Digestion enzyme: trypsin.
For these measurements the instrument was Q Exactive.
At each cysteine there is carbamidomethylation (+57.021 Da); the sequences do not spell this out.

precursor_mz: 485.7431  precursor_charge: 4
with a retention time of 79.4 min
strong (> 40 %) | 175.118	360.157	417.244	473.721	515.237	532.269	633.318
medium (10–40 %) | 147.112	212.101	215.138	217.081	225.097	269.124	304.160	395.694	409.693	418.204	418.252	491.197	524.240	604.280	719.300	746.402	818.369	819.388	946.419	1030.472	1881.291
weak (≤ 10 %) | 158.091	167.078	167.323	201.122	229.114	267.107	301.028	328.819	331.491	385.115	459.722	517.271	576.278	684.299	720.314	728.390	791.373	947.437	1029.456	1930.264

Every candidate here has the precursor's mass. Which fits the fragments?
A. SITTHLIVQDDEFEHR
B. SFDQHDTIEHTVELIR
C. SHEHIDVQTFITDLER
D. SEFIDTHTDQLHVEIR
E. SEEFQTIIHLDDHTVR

Best fit: C
Looking at matched b and y ions, we get 2 for A, 1 for B, 15 for C, 3 for D and 2 for E.

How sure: 99%
Peaks accounted for:
| m/z | ion |
|---|---|
| 175.118 | y1 |
| 304.160 | y2 |
| 417.244 | y3 |
| 532.269 | y4 |
| 633.318 | y5 |
| 746.402 | y6 |
| 225.097 | b2 |
| 491.197 | b4 |
| 604.280 | b5 |
| 719.300 | b6 |
| 360.157 | b6++ |
| 818.369 | b7 |
| 409.693 | b7++ |
| 473.721 | b8++ |
| 524.240 | b9++ |
| 158.091 | y1-NH3 |
| 515.237 | y4-NH3 |
| 728.390 | y6-H2O |
| 1029.456 | b9-H2O |
| 215.138 | internal IT |
| 217.081 | internal TD |
| 267.107 | internal HE |